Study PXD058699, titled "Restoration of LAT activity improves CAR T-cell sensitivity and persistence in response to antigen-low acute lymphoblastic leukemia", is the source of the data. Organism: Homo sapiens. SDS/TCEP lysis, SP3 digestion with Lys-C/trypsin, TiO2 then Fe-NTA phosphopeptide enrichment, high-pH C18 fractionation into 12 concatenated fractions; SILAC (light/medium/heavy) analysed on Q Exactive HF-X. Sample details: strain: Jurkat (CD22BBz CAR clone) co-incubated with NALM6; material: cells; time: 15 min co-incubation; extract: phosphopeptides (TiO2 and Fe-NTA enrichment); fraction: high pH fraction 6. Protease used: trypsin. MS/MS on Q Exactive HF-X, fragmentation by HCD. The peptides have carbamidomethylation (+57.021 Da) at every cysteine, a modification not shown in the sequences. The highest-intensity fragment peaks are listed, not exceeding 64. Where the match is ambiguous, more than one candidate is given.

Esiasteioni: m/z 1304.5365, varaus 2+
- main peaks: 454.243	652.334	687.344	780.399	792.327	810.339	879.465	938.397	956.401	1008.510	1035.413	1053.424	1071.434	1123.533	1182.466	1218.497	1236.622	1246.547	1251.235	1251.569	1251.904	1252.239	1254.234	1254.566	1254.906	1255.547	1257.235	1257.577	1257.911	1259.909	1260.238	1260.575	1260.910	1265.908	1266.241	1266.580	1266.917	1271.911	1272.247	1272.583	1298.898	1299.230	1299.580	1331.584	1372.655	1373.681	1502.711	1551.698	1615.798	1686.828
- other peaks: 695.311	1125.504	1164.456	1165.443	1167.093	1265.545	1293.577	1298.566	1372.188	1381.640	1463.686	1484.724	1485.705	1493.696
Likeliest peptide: LFEDDDS[Phospho]NEK[Label:2H(4)]LFDEEEDSSEK[Label:2H(4)] [fairly high, 90%]
Monoisotopic mass: 2607.0513 Da | Mass error: +2.7 ppm | Backbone bonds with an ion: 6 of 20 | Protein: 17S U2 SnRNP complex component HTATSF1 (HTATSF1, O43719) | Neutral mass: 2607.058 Da | Order taken from the database: L1-E9, E14-D17, S18-K21
Ions assigned:
454.243 → y_4
956.401 → y_8
1071.434 → y_9
1218.497 → y_10
1331.584 → y_11
1463.686 → y_12
810.339 → y_7-NH3
938.397 → y_8-H2O
1053.424 → y_9-H2O
1165.443 → y_19-H2O²⁺
1255.547 → precursor-H3PO4²⁺